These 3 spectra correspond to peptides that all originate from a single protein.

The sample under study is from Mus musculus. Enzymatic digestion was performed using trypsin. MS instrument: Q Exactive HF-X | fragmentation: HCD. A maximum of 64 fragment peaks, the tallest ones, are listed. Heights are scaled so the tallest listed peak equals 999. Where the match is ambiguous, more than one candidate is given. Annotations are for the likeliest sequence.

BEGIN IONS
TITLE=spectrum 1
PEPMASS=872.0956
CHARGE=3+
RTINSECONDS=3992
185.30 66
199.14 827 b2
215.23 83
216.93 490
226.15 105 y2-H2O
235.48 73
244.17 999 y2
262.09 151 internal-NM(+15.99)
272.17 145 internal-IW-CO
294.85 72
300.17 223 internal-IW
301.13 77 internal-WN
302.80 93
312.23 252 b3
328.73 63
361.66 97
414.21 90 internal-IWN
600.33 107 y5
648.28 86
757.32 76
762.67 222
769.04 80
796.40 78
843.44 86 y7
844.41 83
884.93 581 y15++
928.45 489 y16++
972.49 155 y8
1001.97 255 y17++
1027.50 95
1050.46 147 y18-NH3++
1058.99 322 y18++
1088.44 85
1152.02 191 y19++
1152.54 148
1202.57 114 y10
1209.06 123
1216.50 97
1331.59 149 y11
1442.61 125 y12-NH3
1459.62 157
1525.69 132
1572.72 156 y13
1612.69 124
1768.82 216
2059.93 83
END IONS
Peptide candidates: {"VVIWNM(+15.99)SPVLQEDDEKDENIPK": 0.99}

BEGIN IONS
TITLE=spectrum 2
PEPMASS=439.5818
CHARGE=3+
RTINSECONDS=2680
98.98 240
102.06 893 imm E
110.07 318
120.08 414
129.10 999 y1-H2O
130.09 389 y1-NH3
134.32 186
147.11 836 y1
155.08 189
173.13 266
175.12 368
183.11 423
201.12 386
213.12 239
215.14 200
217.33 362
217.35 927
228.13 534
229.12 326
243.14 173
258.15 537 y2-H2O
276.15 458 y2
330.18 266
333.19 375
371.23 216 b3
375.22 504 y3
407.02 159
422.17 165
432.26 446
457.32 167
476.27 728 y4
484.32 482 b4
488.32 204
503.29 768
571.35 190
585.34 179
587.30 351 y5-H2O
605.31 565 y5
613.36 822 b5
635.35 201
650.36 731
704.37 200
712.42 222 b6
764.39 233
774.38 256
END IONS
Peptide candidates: {"KLELEVETVEK": 0.99}

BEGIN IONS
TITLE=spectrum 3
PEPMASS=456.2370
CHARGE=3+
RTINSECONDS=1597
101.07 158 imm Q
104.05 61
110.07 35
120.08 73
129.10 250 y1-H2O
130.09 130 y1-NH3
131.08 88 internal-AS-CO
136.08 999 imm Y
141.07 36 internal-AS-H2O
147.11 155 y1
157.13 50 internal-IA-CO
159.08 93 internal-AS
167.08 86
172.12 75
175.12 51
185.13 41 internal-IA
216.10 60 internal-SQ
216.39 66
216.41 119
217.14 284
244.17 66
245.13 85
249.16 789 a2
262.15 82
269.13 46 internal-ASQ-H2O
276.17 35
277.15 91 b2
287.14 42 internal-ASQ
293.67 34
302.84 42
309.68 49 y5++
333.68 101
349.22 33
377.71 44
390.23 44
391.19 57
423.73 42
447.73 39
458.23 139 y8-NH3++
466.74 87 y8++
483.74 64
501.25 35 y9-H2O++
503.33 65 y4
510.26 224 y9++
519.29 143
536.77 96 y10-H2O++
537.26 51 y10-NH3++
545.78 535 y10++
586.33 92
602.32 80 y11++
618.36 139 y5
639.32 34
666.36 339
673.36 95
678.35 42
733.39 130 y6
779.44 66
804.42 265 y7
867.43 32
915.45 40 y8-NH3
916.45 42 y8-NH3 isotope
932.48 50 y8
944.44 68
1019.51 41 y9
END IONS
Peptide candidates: {"YIASQADDRSLK": 0.99}

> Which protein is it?
Protein HIRA (Hira, Q61666).

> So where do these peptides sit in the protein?
VVIWNMSPVLQEDDEKDENIPK (40-61), YIASQADDRSLK (188-199), KLELEVETVEK (628-638).

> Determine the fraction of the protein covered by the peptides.
4%, that is 45 of 1015 residues.